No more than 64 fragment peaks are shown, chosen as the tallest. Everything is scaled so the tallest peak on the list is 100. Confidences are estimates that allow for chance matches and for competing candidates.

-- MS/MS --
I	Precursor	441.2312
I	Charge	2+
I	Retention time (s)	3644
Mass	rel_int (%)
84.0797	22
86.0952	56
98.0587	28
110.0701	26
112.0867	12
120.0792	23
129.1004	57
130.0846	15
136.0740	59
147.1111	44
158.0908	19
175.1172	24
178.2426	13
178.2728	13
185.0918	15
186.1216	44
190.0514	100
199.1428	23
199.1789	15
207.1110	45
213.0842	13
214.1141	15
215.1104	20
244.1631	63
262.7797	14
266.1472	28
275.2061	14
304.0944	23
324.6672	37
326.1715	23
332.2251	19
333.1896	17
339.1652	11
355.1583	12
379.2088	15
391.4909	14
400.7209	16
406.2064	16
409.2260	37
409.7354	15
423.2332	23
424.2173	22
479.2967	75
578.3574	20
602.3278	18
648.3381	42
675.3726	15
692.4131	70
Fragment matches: y1 (147.1111) | y2 (275.2061) | y3 (332.2251) | y4 (479.2967) | y5 (578.3574) | y6 (692.4131) | b1 (190.0514) | b2 (304.0944) | y1-18 (129.1004) | y1-17 (130.0846) | y6-17 (675.3726) | b3-64 (339.1652) | precursor-64^2+ (409.2260) | internal-FGK (333.1896) | imm. K-17 (84.0797) | imm. F (120.0792)
Best hit: [+42.0106]-M[+15.9949]NVFGKK
Match confidence: 99%
Formula: C39H64N10O11S
Calculated monoisotopic mass: 880.4477 Da
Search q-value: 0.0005
Neutral mass: 880.448 Da
Order not fixed by the main ion series: none

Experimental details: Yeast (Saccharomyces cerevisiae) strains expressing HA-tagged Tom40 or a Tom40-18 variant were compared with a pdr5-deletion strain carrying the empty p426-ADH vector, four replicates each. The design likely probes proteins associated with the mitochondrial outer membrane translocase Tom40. Conditions of this sample: organism: Saccharomyces cerevisiae. Peptides were generated by digestion with trypsin. Method used for fragmentation: HCD.